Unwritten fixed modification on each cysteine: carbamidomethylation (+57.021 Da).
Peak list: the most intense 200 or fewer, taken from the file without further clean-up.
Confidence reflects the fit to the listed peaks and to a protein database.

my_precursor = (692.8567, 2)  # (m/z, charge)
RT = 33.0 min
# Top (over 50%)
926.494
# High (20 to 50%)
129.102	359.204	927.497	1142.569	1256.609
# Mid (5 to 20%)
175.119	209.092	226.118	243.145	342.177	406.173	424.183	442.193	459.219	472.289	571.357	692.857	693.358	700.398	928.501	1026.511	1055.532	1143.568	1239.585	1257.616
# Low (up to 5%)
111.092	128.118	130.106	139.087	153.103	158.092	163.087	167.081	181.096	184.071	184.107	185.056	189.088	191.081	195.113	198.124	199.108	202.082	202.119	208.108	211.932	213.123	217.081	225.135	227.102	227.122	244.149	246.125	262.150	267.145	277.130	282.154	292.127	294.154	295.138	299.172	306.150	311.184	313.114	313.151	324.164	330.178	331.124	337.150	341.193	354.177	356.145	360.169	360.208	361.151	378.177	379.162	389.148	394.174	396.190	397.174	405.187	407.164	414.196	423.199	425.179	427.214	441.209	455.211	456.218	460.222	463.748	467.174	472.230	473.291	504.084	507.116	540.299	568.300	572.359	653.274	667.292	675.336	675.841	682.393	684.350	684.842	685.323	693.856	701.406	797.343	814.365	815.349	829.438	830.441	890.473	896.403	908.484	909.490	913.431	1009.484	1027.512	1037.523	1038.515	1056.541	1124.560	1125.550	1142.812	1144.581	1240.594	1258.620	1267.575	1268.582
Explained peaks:
| m/z | ion |
|---|---|
| 175.119 | y1+ +R |
| 262.150 | y2+ +S |
| 359.204 | y3+ +P |
| 472.289 | y4+ +I |
| 571.357 | y5+ +V |
| 700.398 | y6+ +E |
| 829.438 | y7+ +E |
| 926.494 | y8+ +P |
| 463.748 | y8++ |
| 1055.532 | y9+ +E |
| 1142.569 | y10+ +S |
| 1256.609 | y11+ +N |
| 243.145 | b2+ +KN |
| 330.178 | b3+ +S |
| 459.219 | b4+ +E |
| 814.365 | b7+ +PEE |
| 913.431 | b8+ +V |
| 1026.511 | b9+ +I |
| 158.092 | y1-NH3+ |
| 341.193 | y3-H2O+ |
| 342.177 | y3-NH3+ |
| 682.393 | y6-H2O+ |
| 908.484 | y8-H2O+ |
| 1037.523 | y9-H2O+ |
| 1124.560 | y10-H2O+ |
| 1125.550 | y10-NH3+ |
| 1239.585 | y11-NH3+ |
| 225.135 | b2-H2O+ |
| 226.118 | b2-NH3+ |
| 313.151 | b3-NH3+ |
| 441.209 | b4-H2O+ |
| 442.193 | b4-NH3+ |
| 896.403 | b8-NH3+ |
| 1009.484 | b9-NH3+ |
| 684.350 | precursor-NH3++ |
| 692.857 | precursor++ |
| 184.071 | int(NS-H2O) |
| 189.088 | int(SE-CO) |
| 199.108 | int(EP-CO) |
| 202.082 | int(NS) |
| 209.092 | int(EP-H2O) |
| 217.081 | int(SE) |
| 227.102 | int(EP) |
| 313.114 | int(NSE-H2O) |
| 331.124 | int(NSE) |
| 356.145 | int(EPE) |
| 455.211 | int(PEEV) |
| 568.300 | int(PEEVI) |
| 227.122 | b2-NH3+ isotope |
| 244.149 | b2+ isotope |
| 360.208 | y3+ isotope |
| 456.218 | int(PEEV) isotope |
| 460.222 | b4+ isotope |
| 473.291 | y4+ isotope |
| 572.359 | y5+ isotope |
| 693.358 | precursor++ isotope |
| 693.856 | precursor++ 2nd isotope |
| 701.406 | y6+ isotope |
| 830.441 | y7+ isotope |
| 909.490 | y8-H2O+ isotope |
| 927.497 | y8+ isotope |
| 928.501 | y8+ 2nd isotope |
| 1027.512 | b9+ isotope |
| 1056.541 | y9+ isotope |
| 1143.568 | y10+ isotope |
| 1144.581 | y10+ 2nd isotope |
| 1240.594 | y11-NH3+ isotope |
| 1257.616 | y11+ isotope |
| 1258.620 | y11+ 2nd isotope |
Proposed peptide: KNSEPEEVIPSR
Match probability: 99%
Formula: C58H97N17O22 | Precursor error: -0.4 ppm | Backbone bonds with an ion: 11 of 11 | Protein: Tyrosine--tRNA ligase, cytoplasmic (YARS1, P54577) | Taxon: Homo sapiens | Measured neutral mass: 1383.699 Da | Order taken from the database: none

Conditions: Sample: Homo sapiens. The spectra were recorded with HCD fragmentation.